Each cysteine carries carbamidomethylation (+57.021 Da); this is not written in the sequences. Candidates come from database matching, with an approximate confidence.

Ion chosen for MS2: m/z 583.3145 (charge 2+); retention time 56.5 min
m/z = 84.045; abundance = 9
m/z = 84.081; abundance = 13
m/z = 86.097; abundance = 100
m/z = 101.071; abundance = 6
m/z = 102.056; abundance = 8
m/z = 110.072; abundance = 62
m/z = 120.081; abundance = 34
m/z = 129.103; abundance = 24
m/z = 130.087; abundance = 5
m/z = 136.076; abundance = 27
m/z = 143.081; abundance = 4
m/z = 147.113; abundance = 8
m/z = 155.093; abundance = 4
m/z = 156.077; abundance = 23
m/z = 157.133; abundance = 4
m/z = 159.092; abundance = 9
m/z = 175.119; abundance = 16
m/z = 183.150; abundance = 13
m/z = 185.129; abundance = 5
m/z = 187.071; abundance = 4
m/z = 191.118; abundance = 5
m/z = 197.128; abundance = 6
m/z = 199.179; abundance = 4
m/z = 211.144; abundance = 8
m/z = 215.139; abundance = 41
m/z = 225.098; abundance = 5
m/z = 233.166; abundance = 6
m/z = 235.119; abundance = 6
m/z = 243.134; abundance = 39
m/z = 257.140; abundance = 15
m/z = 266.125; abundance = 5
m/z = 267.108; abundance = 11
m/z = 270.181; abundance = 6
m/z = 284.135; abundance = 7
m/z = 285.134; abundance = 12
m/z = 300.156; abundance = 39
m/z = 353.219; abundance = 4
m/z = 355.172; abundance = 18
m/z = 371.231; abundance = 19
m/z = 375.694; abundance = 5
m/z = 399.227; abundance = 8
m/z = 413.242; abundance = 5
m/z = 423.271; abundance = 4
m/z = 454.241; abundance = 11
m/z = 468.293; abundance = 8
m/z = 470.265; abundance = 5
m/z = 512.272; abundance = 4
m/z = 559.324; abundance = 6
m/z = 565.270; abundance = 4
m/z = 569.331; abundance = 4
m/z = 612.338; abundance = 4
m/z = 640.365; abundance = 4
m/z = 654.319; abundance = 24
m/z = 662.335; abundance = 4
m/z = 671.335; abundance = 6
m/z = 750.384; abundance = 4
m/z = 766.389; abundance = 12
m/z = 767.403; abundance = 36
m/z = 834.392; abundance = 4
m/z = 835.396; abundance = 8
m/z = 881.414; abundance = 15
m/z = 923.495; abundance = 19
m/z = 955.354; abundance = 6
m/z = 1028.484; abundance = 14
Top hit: LEGVLAEVAQH [0.99]
Modifications: none | Molecular formula: C51H84N14O17 | Precursor error: +0.5 ppm | Bond coverage: 8 of 10 | Protein match: Ras GTPase-activating-like protein IQGAP1 (IQGAP1, P46940) | Residues: 568-578 | Precursor neutral mass: 1164.614 Da | Order not fixed by the main ion series: L1-E2, A6-E7
Fragment ions:
m/z = 84.045; abundance = 9; annotation = immonium E-H2O
m/z = 84.081; abundance = 13; annotation = ?
m/z = 86.097; abundance = 100; annotation = immonium L/I
m/z = 101.071; abundance = 6; annotation = immonium Q
m/z = 102.056; abundance = 8; annotation = immonium E
m/z = 110.072; abundance = 62; annotation = immonium H
m/z = 120.081; abundance = 34; annotation = ?
m/z = 129.103; abundance = 24; annotation = ?
m/z = 130.087; abundance = 5; annotation = ?
m/z = 136.076; abundance = 27; annotation = ?
m/z = 143.081; abundance = 4; annotation = ?
m/z = 147.113; abundance = 8; annotation = ?
m/z = 155.093; abundance = 4; annotation = ?
m/z = 156.077; abundance = 23; annotation = y1
m/z = 157.133; abundance = 4; annotation = internal-LA-CO
m/z = 159.092; abundance = 9; annotation = ?
m/z = 175.119; abundance = 16; annotation = ?
m/z = 183.150; abundance = 13; annotation = ?
m/z = 185.129; abundance = 5; annotation = internal-LA
m/z = 187.071; abundance = 4; annotation = internal-EG
m/z = 191.118; abundance = 5; annotation = ?
m/z = 197.128; abundance = 6; annotation = ?
m/z = 199.179; abundance = 4; annotation = ?
m/z = 211.144; abundance = 8; annotation = ?
m/z = 215.139; abundance = 41; annotation = a2
m/z = 225.098; abundance = 5; annotation = ?
m/z = 233.166; abundance = 6; annotation = ?
m/z = 235.119; abundance = 6; annotation = ?
m/z = 243.134; abundance = 39; annotation = b2
m/z = 257.140; abundance = 15; annotation = ?
m/z = 266.125; abundance = 5; annotation = y2-H2O
m/z = 267.108; abundance = 11; annotation = y2-NH3
m/z = 270.181; abundance = 6; annotation = internal-GVL
m/z = 284.135; abundance = 7; annotation = y2
m/z = 285.134; abundance = 12; annotation = ?
m/z = 300.156; abundance = 39; annotation = b3
m/z = 353.219; abundance = 4; annotation = ?
m/z = 355.172; abundance = 18; annotation = y3
m/z = 371.231; abundance = 19; annotation = a4
m/z = 375.694; abundance = 5; annotation = y7-NH3++
m/z = 399.227; abundance = 8; annotation = b4
m/z = 413.242; abundance = 5; annotation = internal-VLAE
m/z = 423.271; abundance = 4; annotation = ?
m/z = 454.241; abundance = 11; annotation = y4
m/z = 468.293; abundance = 8; annotation = ?
m/z = 470.265; abundance = 5; annotation = ?
m/z = 512.272; abundance = 4; annotation = ?
m/z = 559.324; abundance = 6; annotation = ?
m/z = 565.270; abundance = 4; annotation = y5-H2O
m/z = 569.331; abundance = 4; annotation = ?
m/z = 612.338; abundance = 4; annotation = ?
m/z = 640.365; abundance = 4; annotation = ?
m/z = 654.319; abundance = 24; annotation = y6
m/z = 662.335; abundance = 4; annotation = ?
m/z = 671.335; abundance = 6; annotation = ?
m/z = 750.384; abundance = 4; annotation = y7-NH3
m/z = 766.389; abundance = 12; annotation = ?
m/z = 767.403; abundance = 36; annotation = y7
m/z = 834.392; abundance = 4; annotation = ?
m/z = 835.396; abundance = 8; annotation = ?
m/z = 881.414; abundance = 15; annotation = ?
m/z = 923.495; abundance = 19; annotation = y9
m/z = 955.354; abundance = 6; annotation = ?
m/z = 1028.484; abundance = 14; annotation = ?

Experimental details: The sample derives from Homo sapiens. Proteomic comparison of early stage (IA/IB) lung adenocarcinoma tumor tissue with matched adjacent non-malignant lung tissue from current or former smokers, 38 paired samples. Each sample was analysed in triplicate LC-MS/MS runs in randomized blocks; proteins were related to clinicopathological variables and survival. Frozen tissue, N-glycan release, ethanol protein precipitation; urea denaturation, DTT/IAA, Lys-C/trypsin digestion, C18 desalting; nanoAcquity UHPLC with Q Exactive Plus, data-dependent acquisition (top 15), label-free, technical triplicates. The sample: material: lung tissue; clinical group: adjacent non-malignant lung tissue; method: nanoLC-MS/MS, Q Exactive Plus, data-dependent, label-free. Method used for fragmentation: HCD.